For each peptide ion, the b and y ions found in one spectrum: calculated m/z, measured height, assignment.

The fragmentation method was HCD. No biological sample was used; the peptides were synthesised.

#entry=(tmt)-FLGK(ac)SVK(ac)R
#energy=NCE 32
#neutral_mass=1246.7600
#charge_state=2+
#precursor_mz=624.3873
Peak,m/z (Th),I(rel) (%),Annotation
1,175.119,100,y1
2,345.224,7,y2
3,359.228,6,b4(2+)
4,377.239,83,b1
5,402.744,8,b5(2+)
6,436.272,3,y7(2+)
7,444.293,8,y3
8,490.323,46,b2
9,531.325,15,y4
10,537.331,3,b7(2+)
11,547.344,16,b3
12,701.430,9,y5
13,717.450,34,b4
14,758.452,66,y6
15,804.482,38,b5
16,871.536,67,y7
17,903.550,37,b6
18,1073.656,31,b7

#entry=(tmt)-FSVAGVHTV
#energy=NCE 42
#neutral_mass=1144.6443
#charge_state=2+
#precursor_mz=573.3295
Peak,m/z (Th),I(rel) (%),Annotation
1,110.071,100,imm(H)
2,219.134,4,y2
3,356.193,4,y3
4,377.239,8,b1
5,455.261,3,y4
6,464.271,15,b2
7,514.790,2,b8(2+)
8,563.339,16,b3
9,634.376,18,b4
10,691.398,70,b5
11,790.466,19,b6

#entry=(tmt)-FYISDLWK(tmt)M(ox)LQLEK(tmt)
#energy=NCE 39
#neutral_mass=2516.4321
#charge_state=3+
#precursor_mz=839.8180
Peak,m/z (Th),I(rel) (%),Annotation
1,376.276,71,y1
2,377.239,71,b1
3,505.318,43,y2
4,540.302,57,b2
5,618.402,43,y3
6,653.386,36,b3
7,682.423,7,y7(2+)
8,740.418,14,b4
9,746.461,36,y4
10,756.437,86,b8(2+)
11,829.954,7,b9(2+)
12,832.005,14,y9(2+)
13,855.445,100,b5
14,859.545,29,y5
15,886.497,7,b10(2+)
16,933.034,14,y11(2+)
17,968.529,21,b6
18,1071.108,14,y13(2+)
19,1154.608,7,b7

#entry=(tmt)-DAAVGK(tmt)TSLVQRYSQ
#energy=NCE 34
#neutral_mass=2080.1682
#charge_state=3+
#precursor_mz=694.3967
Peak,m/z (Th),I(rel) (%),Annotation
1,147.076,33,y1
2,234.108,13,y2
3,345.197,100,b1
4,416.234,17,b2
5,487.271,31,b3
6,500.813,10,b6(2+)
7,551.337,10,b7(2+)
8,586.340,23,b4
9,594.853,31,b8(2+)
10,651.395,48,b9(2+)
11,700.929,21,b10(2+)
12,748.425,15,y11(2+)
13,764.959,19,b11(2+)
14,868.996,31,y14(2+)
15,893.484,10,y7
16,980.516,10,y8
17,1081.564,13,y9

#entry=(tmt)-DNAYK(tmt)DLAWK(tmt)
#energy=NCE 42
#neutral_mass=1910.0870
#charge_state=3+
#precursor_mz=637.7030
Peak,m/z (Th),I(rel) (%),Annotation
1,345.197,59,b1
2,376.276,78,y1
3,459.240,35,b2
4,525.803,10,b5(2+)
5,530.277,34,b3
6,562.355,50,y2
7,583.316,100,b6(2+)
8,609.884,6,y6(2+)
9,633.392,32,y3
10,639.858,20,b7(2+)
11,675.377,19,b8(2+)
12,691.416,4,y7(2+)
13,693.341,20,b4
14,726.934,5,y8(2+)
15,746.476,32,y4
16,768.417,4,b9(2+)
17,783.956,7,y9(2+)
18,861.503,13,y5
19,1050.598,2,b5
20,1165.625,7,b6
21,1278.709,2,b7
22,1349.747,2,b8

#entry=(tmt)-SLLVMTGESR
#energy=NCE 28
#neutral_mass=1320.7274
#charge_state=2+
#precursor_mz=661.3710
Peak,m/z (Th),I(rel) (%),Annotation
1,175.119,16,y1
2,262.151,100,y2
3,317.202,18,b1
4,430.286,21,b2
5,448.215,5,y4
6,543.370,29,b3
7,642.439,32,b4
8,680.303,15,y6
9,773.479,22,b5
10,779.372,15,y7
11,874.527,9,b6
12,892.456,14,y8
13,931.548,4,b7
14,1005.540,9,y9
15,1060.591,50,b8
16,1147.623,8,b9